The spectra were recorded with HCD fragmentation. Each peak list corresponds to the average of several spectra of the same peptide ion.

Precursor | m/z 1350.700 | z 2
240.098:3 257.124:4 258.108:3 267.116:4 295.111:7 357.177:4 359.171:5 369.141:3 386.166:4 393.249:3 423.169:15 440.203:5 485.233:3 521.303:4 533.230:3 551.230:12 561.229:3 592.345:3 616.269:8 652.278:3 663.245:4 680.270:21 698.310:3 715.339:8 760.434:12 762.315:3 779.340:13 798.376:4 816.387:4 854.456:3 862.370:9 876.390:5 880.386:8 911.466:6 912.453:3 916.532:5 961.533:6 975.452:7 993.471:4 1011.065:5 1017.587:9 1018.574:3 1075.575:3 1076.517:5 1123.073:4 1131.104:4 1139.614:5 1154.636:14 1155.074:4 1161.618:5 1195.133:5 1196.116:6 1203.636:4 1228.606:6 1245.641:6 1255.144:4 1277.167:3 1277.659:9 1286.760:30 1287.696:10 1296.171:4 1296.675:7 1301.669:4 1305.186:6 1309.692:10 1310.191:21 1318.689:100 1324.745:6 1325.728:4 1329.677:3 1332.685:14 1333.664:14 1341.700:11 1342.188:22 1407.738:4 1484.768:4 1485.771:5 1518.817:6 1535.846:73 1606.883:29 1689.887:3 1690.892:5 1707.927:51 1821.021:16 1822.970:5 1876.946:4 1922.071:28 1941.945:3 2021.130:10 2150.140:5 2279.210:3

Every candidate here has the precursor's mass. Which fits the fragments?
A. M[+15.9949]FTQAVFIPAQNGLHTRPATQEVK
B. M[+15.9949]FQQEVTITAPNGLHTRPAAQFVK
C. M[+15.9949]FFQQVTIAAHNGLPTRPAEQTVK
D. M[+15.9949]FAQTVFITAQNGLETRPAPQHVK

B, i.e. M[+15.9949]FQQEVTITAPNGLHTRPAAQFVK.

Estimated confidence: 0.99
Annotation:
1318.689,p-CH4SO++
1535.846,y14
1707.927,y16
1606.883,y15
1922.071,y18
1342.188,p-NH3++
680.270,b5
1821.021,y17
423.169,b3
1154.636,y10
779.340,b6
760.434,y7
551.230,b4
1341.700,p-H2O++
2021.130,y19
1277.659,b23++
1017.587,y9
862.370,b7-H2O
715.339,b6-CH4SO
880.386,b7
616.269,b5-CH4SO
975.452,b8-H2O
295.111,b2
1518.817,y14-NH3
961.533,y18++
1324.745,y12
1011.065,y19++
1076.517,b9-H2O
916.532,y8
359.171,b3-CH4SO
1195.133,y22-NH3++
1690.892,y16-NH3
1139.614,y21++
1203.636,y22++
816.387,b7-CH4SO
993.471,b8
1325.728,y12 13C
267.116,a2
386.166,int(QQE)
357.177,int(QEV)
257.124,int(QQ)
1131.104,y21-NH3++
521.303,y4
663.245,b5-NH3
1876.946,b17-CH4SO
1018.574,y9 13C
762.315,b6-NH3
533.230,int(FQQE)
1277.167,y23++
1075.575,y20++
485.233,int(QQEV)
258.108,int(QE)
393.249,y3
592.345,y5
240.098,int(QE-H2O)
854.456,y16++
652.278,a5